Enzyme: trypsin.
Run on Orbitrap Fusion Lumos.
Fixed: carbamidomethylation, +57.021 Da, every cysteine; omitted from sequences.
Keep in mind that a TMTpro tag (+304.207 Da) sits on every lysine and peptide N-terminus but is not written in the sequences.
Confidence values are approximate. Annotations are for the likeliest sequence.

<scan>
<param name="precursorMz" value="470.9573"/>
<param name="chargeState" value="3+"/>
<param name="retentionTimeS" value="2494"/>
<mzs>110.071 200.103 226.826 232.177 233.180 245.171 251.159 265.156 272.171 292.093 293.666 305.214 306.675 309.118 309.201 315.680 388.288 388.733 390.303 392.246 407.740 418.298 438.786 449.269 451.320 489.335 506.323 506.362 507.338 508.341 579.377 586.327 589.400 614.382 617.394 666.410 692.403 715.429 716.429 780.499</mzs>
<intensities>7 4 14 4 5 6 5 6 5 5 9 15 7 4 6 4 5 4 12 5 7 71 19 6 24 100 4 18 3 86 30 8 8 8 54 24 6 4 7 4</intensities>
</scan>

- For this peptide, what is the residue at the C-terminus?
  K, lysine.

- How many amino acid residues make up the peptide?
  A total of 8 residues.

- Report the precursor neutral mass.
  That works out to 1409.850 Da: (m/z − 1.00728) × 3.

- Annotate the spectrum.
  b2: 489.335
y2: 508.341
b1: 418.298
b3: 617.394
y3: 579.377
y1: 451.320
y4: 666.410
tag ion: 305.214
a1: 390.303
a3: 589.400
y5-H2O++: 388.733
internal AQ: 200.103

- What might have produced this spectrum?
  LAQQSAGK
Posterior probability: 99%
Could also be: none

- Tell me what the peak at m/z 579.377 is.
  m/z 579.377 is assigned as y3, that is, the last 3 residues (AGK), charge 1+.

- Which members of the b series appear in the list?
  b1, b2 and b3.